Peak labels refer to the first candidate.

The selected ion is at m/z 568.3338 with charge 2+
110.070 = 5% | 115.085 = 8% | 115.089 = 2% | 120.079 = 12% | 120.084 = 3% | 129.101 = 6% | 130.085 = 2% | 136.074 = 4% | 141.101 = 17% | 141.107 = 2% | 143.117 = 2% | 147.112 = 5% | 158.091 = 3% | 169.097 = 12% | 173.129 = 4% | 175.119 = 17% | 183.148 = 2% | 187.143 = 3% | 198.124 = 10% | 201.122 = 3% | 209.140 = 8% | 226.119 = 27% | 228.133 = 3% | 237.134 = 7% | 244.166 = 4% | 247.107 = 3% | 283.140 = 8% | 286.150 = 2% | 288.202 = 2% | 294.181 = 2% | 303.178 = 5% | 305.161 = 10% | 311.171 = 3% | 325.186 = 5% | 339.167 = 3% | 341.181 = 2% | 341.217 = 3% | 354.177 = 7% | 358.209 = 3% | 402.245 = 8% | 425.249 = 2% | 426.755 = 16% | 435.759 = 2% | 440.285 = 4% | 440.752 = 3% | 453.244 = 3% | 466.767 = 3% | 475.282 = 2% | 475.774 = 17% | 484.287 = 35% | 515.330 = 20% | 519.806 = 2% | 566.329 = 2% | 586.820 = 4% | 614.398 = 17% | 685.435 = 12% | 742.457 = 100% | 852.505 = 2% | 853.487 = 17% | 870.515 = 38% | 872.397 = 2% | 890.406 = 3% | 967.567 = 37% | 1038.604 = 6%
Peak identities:
* 175.119 = y1
* 303.178 = y2
* 402.245 = y3
* 515.330 = y4
* 614.398 = y5
* 685.435 = y6
* 742.457 = y7
* 870.515 = y8
* 435.759 = y8^2
* 967.567 = y9
* 484.287 = y9^2
* 1038.604 = y10
* 519.806 = y10^2
* 169.097 = b2
* 158.091 = y1-NH3
* 286.150 = y2-NH3
* 853.487 = y8-NH3
* 475.774 = y9-NH3^2
* 141.101 = a2
* 198.124 = int(PQ-CO)
* 226.119 = int(PQ)
* 228.133 = int(VQ)
* 283.140 = int(PQG)
* 341.217 = int(LVQ)
* 354.177 = int(APQG)
* 440.285 = int(VLVQ)
* 453.244 = int(PQGAV)
* 566.329 = int(PQGAVL)
Interpretation: PAPQGAVLVQR (prob. 99%)
Modified residues: none
Calculated mass: 1134.6509 Da
Intensity explained: 74%
Protein match: Metastasis-suppressor KiSS-1 (KISS1, Q15726)
Location: 95-105
Taxon: Homo sapiens
Stretches of unproven order: none

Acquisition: Taxonomy: Homo sapiens. Experimental condition: clinical group: histologically normal; time: fetal; material: placenta; extract: basic reversed-phase peptide fractionation; method: basic reversed-phase fractionation, LTQ Orbitrap Elite; fraction: 22. MS2 fragmentation method: HCD.